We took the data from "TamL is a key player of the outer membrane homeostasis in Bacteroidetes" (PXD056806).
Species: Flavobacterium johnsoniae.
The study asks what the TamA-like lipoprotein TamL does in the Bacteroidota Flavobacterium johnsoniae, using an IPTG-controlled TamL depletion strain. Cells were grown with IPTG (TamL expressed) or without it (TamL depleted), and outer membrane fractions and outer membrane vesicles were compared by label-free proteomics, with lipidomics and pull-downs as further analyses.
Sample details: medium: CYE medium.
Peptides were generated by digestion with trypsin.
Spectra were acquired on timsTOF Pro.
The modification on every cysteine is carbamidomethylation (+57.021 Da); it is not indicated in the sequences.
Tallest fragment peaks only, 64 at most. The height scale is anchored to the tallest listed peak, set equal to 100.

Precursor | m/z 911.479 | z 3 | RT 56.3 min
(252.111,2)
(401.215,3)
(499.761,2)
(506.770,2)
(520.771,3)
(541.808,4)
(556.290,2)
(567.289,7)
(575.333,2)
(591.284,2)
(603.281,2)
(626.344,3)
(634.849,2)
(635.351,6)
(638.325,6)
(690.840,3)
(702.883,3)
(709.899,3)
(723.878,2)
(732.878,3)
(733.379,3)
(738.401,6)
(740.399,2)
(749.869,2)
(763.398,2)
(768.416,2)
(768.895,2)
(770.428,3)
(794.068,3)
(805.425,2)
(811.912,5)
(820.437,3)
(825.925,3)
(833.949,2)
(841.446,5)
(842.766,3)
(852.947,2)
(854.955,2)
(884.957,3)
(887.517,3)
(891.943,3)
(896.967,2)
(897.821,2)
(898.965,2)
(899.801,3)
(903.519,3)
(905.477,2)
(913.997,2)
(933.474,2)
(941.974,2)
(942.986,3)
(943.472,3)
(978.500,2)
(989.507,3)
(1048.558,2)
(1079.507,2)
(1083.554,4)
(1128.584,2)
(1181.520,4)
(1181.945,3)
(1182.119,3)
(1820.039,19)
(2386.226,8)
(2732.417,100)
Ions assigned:
y5: 567.289
b5: 575.333
b12^2: 634.849
y6: 638.325
b14-H2O^2: 702.883
y16-H2O^2: 723.878
y16^2: 732.878
y16^2 isotope: 733.379
b15^2: 740.399
b16^2: 768.895
y18^2: 811.912
y19-NH3^2: 852.947
b18^2: 854.955
y20^2: 896.967
prec-H2O^3: 905.477
b20-NH3^2: 933.474
b20^2: 941.974
b21-H2O^2: 989.507
b23^2: 1083.554
prec: 2732.417
Candidates, best first:
#1 LPHNIDLHAVTGPGGGATSSLVAPGHEK - 0.90
Theoretical neutral mass: 2731.4042 Da
Measured neutral mass: 2731.415 Da
Residues whose order the peaks leave open: L1-I5, D6-H8, A9-V10, T11-G12, P13-G15, A17-T18, L21-V22, P24-K28